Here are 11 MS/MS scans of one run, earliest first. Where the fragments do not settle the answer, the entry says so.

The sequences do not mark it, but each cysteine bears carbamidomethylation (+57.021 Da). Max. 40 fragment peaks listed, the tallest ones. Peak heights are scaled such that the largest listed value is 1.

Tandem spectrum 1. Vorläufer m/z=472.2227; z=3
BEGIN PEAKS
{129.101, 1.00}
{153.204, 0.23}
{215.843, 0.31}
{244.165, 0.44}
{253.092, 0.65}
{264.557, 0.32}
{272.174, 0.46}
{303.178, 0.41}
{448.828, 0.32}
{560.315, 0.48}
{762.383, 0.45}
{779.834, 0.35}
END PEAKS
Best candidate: DHTEGLSDKEQR (confidence 90%)
Observed mass: 1413.646 Da
Fragment matches: b2 = 253.092, y2 = 303.178, y4 = 560.315, y6 = 762.383

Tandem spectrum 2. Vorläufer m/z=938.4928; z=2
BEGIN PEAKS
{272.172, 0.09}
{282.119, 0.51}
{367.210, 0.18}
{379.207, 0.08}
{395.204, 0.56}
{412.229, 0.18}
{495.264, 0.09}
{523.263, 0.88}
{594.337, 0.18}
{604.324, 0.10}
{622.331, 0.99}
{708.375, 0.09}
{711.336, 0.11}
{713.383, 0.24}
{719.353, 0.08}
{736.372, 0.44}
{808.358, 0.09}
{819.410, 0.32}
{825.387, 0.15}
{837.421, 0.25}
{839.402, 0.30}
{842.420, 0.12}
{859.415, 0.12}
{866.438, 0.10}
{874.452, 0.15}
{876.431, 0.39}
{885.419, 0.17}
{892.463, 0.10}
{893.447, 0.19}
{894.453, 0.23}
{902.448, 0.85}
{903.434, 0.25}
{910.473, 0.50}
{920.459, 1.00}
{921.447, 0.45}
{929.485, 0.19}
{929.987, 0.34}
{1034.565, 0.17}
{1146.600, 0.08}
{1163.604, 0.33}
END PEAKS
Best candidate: KPTSALDEPVSHWRPR (confidence 90%)
Observed mass: 1874.971 Da
Fragment matches: y2 = 272.172, b7 = 713.383, b8 = 842.420, y15²⁺ = 874.452, p-H2O²⁺ = 929.485, p-NH3²⁺ = 929.987, y8 = 1034.565, y9 = 1163.604

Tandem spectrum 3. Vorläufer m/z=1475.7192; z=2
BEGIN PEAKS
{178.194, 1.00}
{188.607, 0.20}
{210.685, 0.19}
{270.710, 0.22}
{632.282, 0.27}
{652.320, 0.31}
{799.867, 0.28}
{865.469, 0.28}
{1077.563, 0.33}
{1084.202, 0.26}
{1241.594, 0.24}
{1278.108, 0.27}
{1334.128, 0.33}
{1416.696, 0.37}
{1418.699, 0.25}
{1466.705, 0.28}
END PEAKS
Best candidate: VPGNFHVSTHSATAQPQNPDMTHVIHK (confidence 60%)
Observed mass: 2949.424 Da
Fragment matches: b6 = 652.320, y7 = 865.469, y9 = 1077.563, b25²⁺ = 1334.128, y12 = 1416.696, p-H2O²⁺ = 1466.705

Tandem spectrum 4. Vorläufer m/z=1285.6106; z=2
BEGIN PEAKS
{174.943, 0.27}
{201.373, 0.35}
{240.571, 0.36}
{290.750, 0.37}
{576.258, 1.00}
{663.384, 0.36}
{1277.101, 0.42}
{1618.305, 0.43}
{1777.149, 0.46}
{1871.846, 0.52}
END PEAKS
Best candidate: GQVLSTINTNQMNNTHAAVSPCGR (confidence 60%)
Observed mass: 2569.207 Da
Fragment matches: y5 = 576.258, p-NH3²⁺ = 1277.101, y17 = 1871.846

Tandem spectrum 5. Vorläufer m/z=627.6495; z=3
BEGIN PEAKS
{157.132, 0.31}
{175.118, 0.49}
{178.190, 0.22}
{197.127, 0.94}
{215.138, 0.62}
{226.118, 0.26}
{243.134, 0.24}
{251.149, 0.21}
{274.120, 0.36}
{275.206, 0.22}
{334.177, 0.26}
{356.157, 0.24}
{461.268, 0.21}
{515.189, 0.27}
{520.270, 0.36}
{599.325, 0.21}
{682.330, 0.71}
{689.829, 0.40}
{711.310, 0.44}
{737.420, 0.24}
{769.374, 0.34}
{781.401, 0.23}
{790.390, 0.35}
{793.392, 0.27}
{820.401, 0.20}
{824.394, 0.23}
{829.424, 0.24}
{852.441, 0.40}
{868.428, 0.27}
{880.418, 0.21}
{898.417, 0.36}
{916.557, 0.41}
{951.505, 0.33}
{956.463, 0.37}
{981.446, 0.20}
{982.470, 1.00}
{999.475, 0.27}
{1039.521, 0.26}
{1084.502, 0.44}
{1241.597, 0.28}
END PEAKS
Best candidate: ELFIHTEELDEHLQK (confidence 90%)
Observed mass: 1879.927 Da
Fragment matches: a2 = 215.138, b2 = 243.134, y11²⁺ = 689.829, y6 = 769.374, b8 = 999.475, y10 = 1241.597

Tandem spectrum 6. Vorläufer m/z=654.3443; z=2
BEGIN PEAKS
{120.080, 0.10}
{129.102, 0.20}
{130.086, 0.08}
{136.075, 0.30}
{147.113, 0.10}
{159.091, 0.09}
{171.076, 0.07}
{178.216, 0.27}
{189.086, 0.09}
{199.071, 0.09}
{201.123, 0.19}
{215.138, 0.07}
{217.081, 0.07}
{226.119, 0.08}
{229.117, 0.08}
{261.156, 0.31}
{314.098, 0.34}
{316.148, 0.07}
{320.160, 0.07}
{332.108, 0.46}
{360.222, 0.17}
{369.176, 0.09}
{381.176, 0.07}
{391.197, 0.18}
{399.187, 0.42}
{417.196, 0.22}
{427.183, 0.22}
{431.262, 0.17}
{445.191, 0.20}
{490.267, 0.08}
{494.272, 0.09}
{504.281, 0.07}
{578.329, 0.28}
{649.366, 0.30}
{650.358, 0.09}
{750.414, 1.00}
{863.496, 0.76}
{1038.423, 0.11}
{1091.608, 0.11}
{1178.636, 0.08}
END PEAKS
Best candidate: ESDIITAFAVNK (confidence 99%)
Observed mass: 1306.674 Da
Fragment matches: immonium F = 120.080, y1-H2O = 129.102, y1-NH3 = 130.086, y1 = 147.113, a2 = 189.086, b2-H2O = 199.071, internal DI-CO = 201.123, internal IT = 215.138, b2 = 217.081, internal DI = 229.117, y2 = 261.156, b3-H2O = 314.098, internal SDI = 316.148, internal TAF = 320.160, b3 = 332.108, y3 = 360.222, internal TAFA = 391.197, a4 = 417.196, b4-H2O = 427.183, y4 = 431.262, b4 = 445.191, y5 = 578.329, y6 = 649.366, y7 = 750.414, y8 = 863.496, y10 = 1091.608, y11 = 1178.636

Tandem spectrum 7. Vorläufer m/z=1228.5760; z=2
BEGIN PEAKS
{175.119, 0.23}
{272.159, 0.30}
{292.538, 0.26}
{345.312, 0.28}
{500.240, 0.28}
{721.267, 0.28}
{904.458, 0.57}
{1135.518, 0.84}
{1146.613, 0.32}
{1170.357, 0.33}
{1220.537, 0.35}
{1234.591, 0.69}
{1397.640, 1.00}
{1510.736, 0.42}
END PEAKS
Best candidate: TGLEMGDELLYVCAPGHIMGHR (confidence 90%)
Observed mass: 2455.137 Da
Fragment matches: y1 = 175.119, b3 = 272.159, y4 = 500.240, y8 = 904.458, y10 = 1135.518, y11 = 1234.591, y12 = 1397.640, y13 = 1510.736

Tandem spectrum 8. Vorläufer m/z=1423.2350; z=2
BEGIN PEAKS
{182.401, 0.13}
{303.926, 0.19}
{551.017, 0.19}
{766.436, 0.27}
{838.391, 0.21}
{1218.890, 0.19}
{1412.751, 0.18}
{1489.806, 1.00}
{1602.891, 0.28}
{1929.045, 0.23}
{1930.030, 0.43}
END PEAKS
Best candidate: TQTAVASEEGPATLPEAEALLAQHAALR (confidence 60%)
Observed mass: 2844.455 Da
Fragment matches: y7 = 766.436, y14 = 1489.806, y15 = 1602.891, y19 = 1929.045

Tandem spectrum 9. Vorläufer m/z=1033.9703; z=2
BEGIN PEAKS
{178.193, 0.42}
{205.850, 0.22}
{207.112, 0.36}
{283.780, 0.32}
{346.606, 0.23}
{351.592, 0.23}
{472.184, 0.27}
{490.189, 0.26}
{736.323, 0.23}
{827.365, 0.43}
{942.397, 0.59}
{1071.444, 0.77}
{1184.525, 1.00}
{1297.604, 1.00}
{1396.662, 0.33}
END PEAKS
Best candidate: SFGTDYVILEDSICYER (confidence 90%)
Observed mass: 2065.926 Da
Fragment matches: a2 = 207.112, b5-H2O = 490.189, y6 = 827.365, y7 = 942.397, y8 = 1071.444, y9 = 1184.525, y10 = 1297.604, y11 = 1396.662

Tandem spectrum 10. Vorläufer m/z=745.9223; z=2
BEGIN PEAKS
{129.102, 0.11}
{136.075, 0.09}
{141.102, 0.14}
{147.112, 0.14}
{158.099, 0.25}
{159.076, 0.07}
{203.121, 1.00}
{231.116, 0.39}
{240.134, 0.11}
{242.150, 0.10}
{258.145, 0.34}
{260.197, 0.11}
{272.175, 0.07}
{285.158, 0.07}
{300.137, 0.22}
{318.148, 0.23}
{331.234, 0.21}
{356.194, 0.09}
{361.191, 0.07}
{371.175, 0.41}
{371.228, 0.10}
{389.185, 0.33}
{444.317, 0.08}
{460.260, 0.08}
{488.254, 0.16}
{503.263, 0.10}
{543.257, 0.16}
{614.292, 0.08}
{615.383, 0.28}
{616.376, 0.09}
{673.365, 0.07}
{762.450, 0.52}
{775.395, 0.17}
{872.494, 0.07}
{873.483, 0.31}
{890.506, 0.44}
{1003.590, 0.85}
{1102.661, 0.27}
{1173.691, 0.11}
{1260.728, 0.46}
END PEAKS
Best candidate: MVSAVLQFGNIALK (confidence 99%)
Observed mass: 1489.830 Da
Fragment matches: y1-H2O = 129.102, y1 = 147.112, internal SA = 159.076, a2 = 203.121, b2 = 231.116, internal VSA-H2O = 240.134, internal LQ = 242.150, internal VSA = 258.145, y2 = 260.197, b3-H2O = 300.137, b3 = 318.148, y3 = 331.234, internal GNIA = 356.194, a4 = 361.191, b4-H2O = 371.175, internal SAVL = 371.228, b4 = 389.185, y4 = 444.317, a5 = 460.260, b5 = 488.254, y6 = 615.383, y7 = 762.450, y8-NH3 = 873.483, y8 = 890.506, y9 = 1003.590, y10 = 1102.661, y11 = 1173.691, y12 = 1260.728

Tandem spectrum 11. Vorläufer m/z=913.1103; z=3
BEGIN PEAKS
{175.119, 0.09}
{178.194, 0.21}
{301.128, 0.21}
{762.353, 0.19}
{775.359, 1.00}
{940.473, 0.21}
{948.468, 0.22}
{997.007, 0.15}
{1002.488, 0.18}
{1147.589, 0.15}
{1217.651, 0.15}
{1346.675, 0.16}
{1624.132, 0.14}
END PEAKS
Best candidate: YHFSNLVSPTNLSQFNLPGPSMMR (confidence 90%)
Observed mass: 2736.309 Da
Fragment matches: y1 = 175.119, b2 = 301.128, b6 = 762.353, y7 = 775.359, b8 = 948.468, y9 = 1002.488

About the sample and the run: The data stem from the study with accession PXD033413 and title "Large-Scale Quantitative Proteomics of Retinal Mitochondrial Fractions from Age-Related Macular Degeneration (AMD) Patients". Material from Homo sapiens was analysed. Conditions of this sample: material: retinal pigment epithelium, organelle-enriched fraction; clinical group: early AMD (Minnesota Grading System stage 2). Peptides were generated by digestion with trypsin. Measurements were performed with Orbitrap Fusion Lumos as the instrument.